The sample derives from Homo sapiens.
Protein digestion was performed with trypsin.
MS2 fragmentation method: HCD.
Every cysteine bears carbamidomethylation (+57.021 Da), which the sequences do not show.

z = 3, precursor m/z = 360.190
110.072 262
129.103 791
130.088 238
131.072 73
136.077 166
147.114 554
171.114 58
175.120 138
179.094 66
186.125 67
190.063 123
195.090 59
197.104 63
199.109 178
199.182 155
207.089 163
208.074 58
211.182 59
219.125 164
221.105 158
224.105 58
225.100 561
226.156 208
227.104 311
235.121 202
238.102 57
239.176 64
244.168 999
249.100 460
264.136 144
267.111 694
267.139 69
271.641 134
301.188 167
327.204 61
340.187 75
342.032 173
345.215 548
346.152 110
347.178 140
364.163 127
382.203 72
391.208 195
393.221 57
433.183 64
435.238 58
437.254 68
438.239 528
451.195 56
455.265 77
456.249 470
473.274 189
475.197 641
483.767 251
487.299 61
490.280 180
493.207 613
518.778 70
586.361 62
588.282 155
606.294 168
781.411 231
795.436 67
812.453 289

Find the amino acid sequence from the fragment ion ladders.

The neutral mass of the precursor (m/z 360.190, 3+) is 1077.548 Da.

With water plus a proton (19.018) as the starting point, the y ladder from the C-terminus reads:
y1 147.114: +128.096 = K
y2 244.168: +97.054 = P
y3 345.215: +101.047 = T
y4 473.274: +128.059 = Q
y5 586.361: +113.087 = L/I
y7 812.453: +226.092 = maybe E + P; order not shown
Final y -> MH+: 266.10 = maybe E + H; order not shown

b ladder as read from the N-terminus, with a proton (1.007) as the base:
b2 267.111: +266.104 = maybe E + H; order not shown
b3 364.163: +97.052 = P
b4 493.207: +129.044 = E
b5 606.294: +113.087 = L/I

Putting the steps together: [266.104]PELQTPK. This is not a full sequence. L is written for L/I.

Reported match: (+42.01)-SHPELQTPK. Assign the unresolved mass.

266.104 Da is (+42.01)-SH, whose residues add up to 266.102.
Total: 1077.545 Da calculated, 1077.548 Da from the precursor.

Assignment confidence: 0.99
Labelled peaks:
- 244.168: y2
- 129.103: y1-H2O
- 267.111: b2
- 475.197: b4-H2O
- 493.207: b4
- 147.114: y1
- 345.215: y3
- 456.249: y4-NH3
- 249.100: b2-H2O
- 227.104: internal-PE
- 812.453: y7
- 110.072: Imm-H
- 130.088: y1-NH3
- 226.156: y2-H2O
- 235.121: internal-HP
- 473.274: y4
- 199.109: internal-TP
- 606.294: b5
- 588.282: b5-H2O
- 364.163: b3
- 346.152: b3-H2O
- 455.265: y4-H2O
- 340.187: internal-PEL
- 795.436: y7-NH3
- 586.361: y5
- 327.204: y3-H2O
- 171.114: internal-TP-CO
- 238.102: b4-H2O²⁺